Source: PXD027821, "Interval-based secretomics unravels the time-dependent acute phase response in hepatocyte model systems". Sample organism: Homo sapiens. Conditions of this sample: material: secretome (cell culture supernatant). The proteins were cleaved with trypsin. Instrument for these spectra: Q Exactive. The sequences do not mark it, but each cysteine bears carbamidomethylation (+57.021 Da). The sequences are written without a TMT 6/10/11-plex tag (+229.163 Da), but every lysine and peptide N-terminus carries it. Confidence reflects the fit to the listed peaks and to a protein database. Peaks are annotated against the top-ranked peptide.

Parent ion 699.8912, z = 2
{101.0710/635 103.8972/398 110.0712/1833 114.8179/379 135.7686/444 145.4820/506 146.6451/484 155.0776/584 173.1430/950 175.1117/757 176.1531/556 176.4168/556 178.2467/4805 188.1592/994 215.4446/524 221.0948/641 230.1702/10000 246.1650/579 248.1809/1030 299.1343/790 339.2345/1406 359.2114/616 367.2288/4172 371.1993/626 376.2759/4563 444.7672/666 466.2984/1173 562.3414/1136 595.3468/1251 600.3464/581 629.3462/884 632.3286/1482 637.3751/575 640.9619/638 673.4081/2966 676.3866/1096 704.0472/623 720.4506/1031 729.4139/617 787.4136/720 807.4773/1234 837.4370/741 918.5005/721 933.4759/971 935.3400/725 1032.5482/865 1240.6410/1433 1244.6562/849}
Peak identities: {"376.2759": "y1 +K", "562.3414": "y3 +GE", "676.3866": "y4 +N", "933.4759": "y6 +EQ", "1032.5482": "y7 +V", "367.2288": "b1 +H", "466.2984": "b2 +V", "595.3468": "b3 +E", "837.4370": "b5 +QN", "787.4136": "y5-NH3", "339.2345": "a1", "101.0710": "imm Q", "110.0712": "imm H", "230.1702": "intact tag"}
First choice: HVEQNGEK, near certain, 99%
Mods: only the fixed ones | Protein's organism: Homo sapiens | Measured neutral mass: 1397.768 Da